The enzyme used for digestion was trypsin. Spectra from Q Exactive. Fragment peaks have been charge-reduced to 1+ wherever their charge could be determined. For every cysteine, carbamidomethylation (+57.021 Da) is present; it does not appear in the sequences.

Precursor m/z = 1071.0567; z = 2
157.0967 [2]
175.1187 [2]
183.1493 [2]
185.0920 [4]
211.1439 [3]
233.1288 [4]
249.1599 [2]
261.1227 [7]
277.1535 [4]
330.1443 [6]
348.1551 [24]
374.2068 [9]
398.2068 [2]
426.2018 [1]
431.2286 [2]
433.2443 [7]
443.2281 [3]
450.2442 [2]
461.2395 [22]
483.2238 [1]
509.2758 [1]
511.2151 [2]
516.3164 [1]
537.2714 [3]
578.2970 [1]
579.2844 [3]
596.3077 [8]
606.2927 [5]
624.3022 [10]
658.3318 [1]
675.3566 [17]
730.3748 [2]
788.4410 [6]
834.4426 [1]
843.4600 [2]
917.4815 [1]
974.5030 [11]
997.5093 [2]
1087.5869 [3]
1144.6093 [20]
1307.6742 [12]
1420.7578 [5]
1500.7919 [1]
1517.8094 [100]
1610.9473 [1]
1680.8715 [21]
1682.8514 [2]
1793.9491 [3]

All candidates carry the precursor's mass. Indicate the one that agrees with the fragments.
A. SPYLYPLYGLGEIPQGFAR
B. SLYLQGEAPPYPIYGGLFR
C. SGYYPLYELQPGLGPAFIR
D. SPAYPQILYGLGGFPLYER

A, which is SPYLYPLYGLGEIPQGFAR.

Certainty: 99%
Interpreted peaks: [(1517.81, "y14"), (348.16, "b3"), (461.24, "b4"), (1680.87, "y15"), (1144.61, "y11"), (675.36, "y6"), (1307.67, "y12"), (974.50, "y9"), (624.30, "b5"), (374.21, "internal-PYL"), (596.31, "a5"), (433.24, "a4"), (261.12, "internal-PY"), (788.44, "y7"), (330.14, "b3-H2O"), (606.29, "b5-H2O"), (1420.76, "y13"), (233.13, "internal-PY-CO"), (277.15, "internal-YL"), (185.09, "b2"), (1087.59, "y10"), (1793.95, "y16"), (443.23, "b4-H2O"), (537.27, "internal-PYLY"), (211.14, "internal-PL"), (249.16, "internal-YL-CO"), (157.10, "a2"), (183.15, "internal-PL-CO"), (175.12, "y1"), (431.23, "internal-PLYG"), (450.24, "y4"), (997.51, "b8"), (658.33, "y6-NH3"), (917.48, "y8"), (834.44, "b7"), (1500.79, "y14-NH3")]